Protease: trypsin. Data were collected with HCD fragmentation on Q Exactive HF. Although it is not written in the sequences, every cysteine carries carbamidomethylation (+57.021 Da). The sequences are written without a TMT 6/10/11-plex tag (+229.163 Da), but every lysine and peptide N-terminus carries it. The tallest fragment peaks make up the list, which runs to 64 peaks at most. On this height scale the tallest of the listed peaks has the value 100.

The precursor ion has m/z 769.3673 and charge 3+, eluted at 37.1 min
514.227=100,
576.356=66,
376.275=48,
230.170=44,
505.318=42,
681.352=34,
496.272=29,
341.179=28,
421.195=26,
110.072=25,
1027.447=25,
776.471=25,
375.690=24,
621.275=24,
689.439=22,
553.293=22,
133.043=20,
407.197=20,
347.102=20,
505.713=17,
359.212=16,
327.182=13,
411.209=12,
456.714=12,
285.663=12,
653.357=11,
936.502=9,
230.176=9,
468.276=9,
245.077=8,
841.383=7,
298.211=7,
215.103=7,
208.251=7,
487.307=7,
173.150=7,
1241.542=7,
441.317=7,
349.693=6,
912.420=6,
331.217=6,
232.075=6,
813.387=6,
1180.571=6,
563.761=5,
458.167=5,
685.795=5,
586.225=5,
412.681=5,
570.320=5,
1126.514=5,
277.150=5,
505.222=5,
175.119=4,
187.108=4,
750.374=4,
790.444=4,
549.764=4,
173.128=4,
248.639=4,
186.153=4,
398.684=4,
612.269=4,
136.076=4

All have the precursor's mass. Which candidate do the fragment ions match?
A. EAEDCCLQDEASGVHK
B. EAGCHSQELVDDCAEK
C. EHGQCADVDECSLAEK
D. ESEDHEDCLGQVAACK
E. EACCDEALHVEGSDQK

Choose C, EHGQCADVDECSLAEK.

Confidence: confident
Peak annotations: 110.072 imm(H), 133.043 imm(C(cam)), 187.108 internal-DV-CO, 215.103 internal-DV, 230.170 cleaved tag, 232.075 internal-CA, 245.077 internal-DE, 248.639 b2++, 277.150 b3++, 331.217 a1, 341.179 b4++, 347.102 internal-CAD, 359.212 b1, 376.275 y1, 412.681 b5-NH3++, 421.195 b5++, 456.714 b6++, 468.276 a2, 487.307 y2-H2O, 496.272 b2, 505.222 b7-H2O++, 505.318 y2, 505.713 b7-NH3++, 514.227 b7++, 553.293 b3, 563.761 b8++, 576.356 y3, 612.269 b9-H2O++, 621.275 b9++, 653.357 a4, 681.352 b4, 685.795 b10++, 689.439 y4, 776.471 y5, 813.387 a5, 841.383 b5, 912.420 b6, 936.502 y6, 1027.447 b7, 1126.514 b8, 1180.571 y8, 1241.542 b9